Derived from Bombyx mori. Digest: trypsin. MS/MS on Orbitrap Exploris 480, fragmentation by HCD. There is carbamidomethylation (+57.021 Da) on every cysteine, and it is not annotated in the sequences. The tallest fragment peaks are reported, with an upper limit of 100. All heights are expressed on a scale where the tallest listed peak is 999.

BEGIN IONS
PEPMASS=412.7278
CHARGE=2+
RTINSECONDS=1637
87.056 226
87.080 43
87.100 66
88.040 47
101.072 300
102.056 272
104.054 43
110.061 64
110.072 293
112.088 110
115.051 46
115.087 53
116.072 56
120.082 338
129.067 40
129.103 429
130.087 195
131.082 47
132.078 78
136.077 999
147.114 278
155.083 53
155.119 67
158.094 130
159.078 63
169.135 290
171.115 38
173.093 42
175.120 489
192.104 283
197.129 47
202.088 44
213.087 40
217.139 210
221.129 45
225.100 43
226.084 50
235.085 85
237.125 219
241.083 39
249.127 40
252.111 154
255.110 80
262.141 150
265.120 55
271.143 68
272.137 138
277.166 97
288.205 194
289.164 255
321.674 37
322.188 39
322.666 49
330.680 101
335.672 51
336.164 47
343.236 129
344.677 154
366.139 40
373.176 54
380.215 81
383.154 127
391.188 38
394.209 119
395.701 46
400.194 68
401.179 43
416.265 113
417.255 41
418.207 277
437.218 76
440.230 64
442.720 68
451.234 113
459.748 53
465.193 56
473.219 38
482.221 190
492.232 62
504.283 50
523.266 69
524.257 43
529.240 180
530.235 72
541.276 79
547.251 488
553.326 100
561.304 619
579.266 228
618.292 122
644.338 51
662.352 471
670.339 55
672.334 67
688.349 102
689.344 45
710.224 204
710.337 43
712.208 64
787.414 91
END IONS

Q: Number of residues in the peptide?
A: The peptide has 7 residues.

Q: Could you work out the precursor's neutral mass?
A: A neutral mass of 823.441 Da follows from (m/z − 1.00728) × 2.

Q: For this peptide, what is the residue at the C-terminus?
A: It is lysine (K).

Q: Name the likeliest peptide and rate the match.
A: NHMVPVK
Reliability: 0.95
Other contenders: nothing close

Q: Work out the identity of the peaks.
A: 87.06 [a1], 104.05 [imm M], 110.07 [imm H], 129.10 [y1-H2O], 130.09 [y1-NH3], 147.11 [y1], 235.09 [b2-NH3], 252.11 [b2], 343.24 [y3], 383.15 [b3], 465.19 [b4-NH3], 482.22 [b4]

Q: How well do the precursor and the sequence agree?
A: The calculated m/z comes out at 412.7260, for an error of +4.4 ppm.

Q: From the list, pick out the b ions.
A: b2, b3 and b4.

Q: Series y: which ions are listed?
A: y1 and y3.